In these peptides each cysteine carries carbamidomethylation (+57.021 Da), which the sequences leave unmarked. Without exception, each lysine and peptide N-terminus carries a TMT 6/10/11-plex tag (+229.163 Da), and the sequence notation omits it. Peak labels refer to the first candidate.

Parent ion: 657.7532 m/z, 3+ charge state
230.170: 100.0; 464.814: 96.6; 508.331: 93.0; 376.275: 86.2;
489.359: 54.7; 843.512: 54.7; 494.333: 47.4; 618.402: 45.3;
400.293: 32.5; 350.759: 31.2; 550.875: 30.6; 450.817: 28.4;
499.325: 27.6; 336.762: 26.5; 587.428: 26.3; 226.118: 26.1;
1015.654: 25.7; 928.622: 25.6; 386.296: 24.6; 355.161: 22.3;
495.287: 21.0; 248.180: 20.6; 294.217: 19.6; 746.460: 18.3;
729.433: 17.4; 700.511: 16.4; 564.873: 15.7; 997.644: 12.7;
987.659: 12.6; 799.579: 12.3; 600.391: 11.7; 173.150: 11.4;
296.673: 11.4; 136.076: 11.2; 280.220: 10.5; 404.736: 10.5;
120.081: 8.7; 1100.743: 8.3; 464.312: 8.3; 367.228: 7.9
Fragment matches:
PQ internal 226.12
cleaved tag 230.17
b1++ 294.22
b2++ 350.76
PQE internal 355.16
y1 376.28
b3++ 400.29
b4++ 464.81
y2 489.36
b5-H2O++ 499.33
b5++ 508.33
b6++ 564.87
b1 587.43
y3-H2O 600.39
y3 618.40
b2 700.51
y4-NH3 729.43
y4 746.46
b3 799.58
y5 843.51
b4 928.62
a5 987.66
b5-H2O 997.64
b5 1015.65
Proposed peptide: KLVESLPQEIK
P(correct): 0.99
Also possible: none
Precursor mass error: -0.3 ppm
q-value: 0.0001
Source protein: Large ribosomal subunit protein bL12m (Mrpl12, Q9DB15)
Protein positions: 166-176
Species: Mus musculus
Observed mass: 1970.238 Da
Order not fixed by the main ion series: none

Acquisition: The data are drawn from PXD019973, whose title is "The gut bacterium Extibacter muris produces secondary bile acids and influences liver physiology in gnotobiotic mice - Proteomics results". The sample originates from Mus musculus. Conditions of this sample: material: liver. The peptides result from digestion with trypsin. Which instrument? Q Exactive HF.